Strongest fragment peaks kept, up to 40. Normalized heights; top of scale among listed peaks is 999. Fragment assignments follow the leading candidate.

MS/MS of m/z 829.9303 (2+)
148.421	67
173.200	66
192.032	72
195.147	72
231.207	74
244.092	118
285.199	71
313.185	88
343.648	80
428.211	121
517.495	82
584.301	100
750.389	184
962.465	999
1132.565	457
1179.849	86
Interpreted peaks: 750.389 [y6], 962.465 [y8 +PD], 1132.565 [y10 +GI], 313.185 [b3 +LAQ], 428.211 [b4 +D], 584.301 [b6 +VG], 244.092 [int QD]
Proposed peptide: LAQDVGIPDNFSQVR, probability 90%
Modified residues: none
Calculated monoisotopic mass: 1657.8424 Da
Precursor error: +2.2 ppm
Share of listed intensity explained: 76%
Backbone bonds with an ion: 6 of 14
Source protein: Methanol:N,N-dimethyl-4-nitrosoaniline oxidoreductase (MSMEI_6081, I7GAD7)
Position in protein: 344-358
Precursor neutral mass: 1657.846 Da

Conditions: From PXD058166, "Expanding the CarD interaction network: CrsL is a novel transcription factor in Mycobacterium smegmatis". The sample derives from Mycolicibacterium smegmatis. Recorded for this sample: material: cells; genotype: ApeB-FLAG; treatment: anhydrotetracycline induction; dose: 10 ng/mL anhydrotetracycline; time: exponential phase (6 h); medium: Middlebrook 7H9 with 0.2% glycerol and 0.05% Tween 80; extract: anti-FLAG immunoprecipitation eluate. The peptides come from proteins digested with trypsin. Acquired on Orbitrap Fusion Lumos with HCD.